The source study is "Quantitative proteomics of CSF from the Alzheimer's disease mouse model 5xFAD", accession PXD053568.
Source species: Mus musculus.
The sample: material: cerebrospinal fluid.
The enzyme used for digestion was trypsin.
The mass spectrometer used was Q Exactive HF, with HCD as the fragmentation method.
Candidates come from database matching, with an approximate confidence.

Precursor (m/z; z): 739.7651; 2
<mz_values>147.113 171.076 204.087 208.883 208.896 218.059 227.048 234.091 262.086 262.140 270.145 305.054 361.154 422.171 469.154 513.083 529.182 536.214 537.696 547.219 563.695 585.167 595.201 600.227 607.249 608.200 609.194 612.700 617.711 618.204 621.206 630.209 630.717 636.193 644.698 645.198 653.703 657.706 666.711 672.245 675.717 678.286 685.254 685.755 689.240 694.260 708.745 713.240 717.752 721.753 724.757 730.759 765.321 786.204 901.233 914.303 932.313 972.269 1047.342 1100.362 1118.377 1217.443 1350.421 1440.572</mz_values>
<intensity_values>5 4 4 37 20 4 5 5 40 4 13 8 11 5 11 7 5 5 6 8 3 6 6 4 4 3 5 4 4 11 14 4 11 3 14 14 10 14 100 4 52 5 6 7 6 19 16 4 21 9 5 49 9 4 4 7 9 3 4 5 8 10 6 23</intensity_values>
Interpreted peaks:
ion	m/z
y1	147.113
a2	234.091
b2	262.086
y2	262.140
b3	361.154
y3	422.171
y4	536.214
b5	547.219
y5	607.249
y6	678.286
y12^2	689.240
parent-H2O^2	730.759
y7	765.321
y8-H2O	914.303
y8	932.313
y9	1047.342
y10-H2O	1100.362
y10	1118.377
y11	1217.443
Candidate: TC[Carbamidomethyl]VADESAANC[Carbamidomethyl]DK, carrying a calcium ion in place of two protons (+37.947 Da) at an undetermined site
Posterior probability: 0.90